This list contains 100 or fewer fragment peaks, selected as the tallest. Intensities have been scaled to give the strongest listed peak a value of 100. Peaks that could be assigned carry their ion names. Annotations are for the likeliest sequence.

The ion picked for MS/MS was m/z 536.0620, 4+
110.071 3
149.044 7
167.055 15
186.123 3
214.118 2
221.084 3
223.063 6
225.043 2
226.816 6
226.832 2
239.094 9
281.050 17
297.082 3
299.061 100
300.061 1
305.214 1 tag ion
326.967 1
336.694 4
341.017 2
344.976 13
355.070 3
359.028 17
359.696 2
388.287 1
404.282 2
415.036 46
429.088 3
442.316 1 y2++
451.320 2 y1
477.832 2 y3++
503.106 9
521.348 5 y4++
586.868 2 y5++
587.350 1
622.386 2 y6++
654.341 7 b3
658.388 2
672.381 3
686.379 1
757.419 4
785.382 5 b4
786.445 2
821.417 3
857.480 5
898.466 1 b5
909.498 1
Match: [TMTpro]-YADMLAMSAK[TMTpro]K[TMTpro] (prob. 90%)
Modified residues: a TMTpro tag on the N-terminus, a TMTpro tag on K10 and a TMTpro tag on K11
Formula: C77[13C]21H164N16[15N]6O25S2
Monoisotopic mass: 2140.2206 Da
Explained intensity: 9%
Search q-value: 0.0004
Neutral mass: 2140.219 Da
Residues the ladder does not order: Y1-D3

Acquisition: Proteins were subjected to digestion with trypsin. Measurements were performed with Orbitrap Fusion Lumos as the instrument.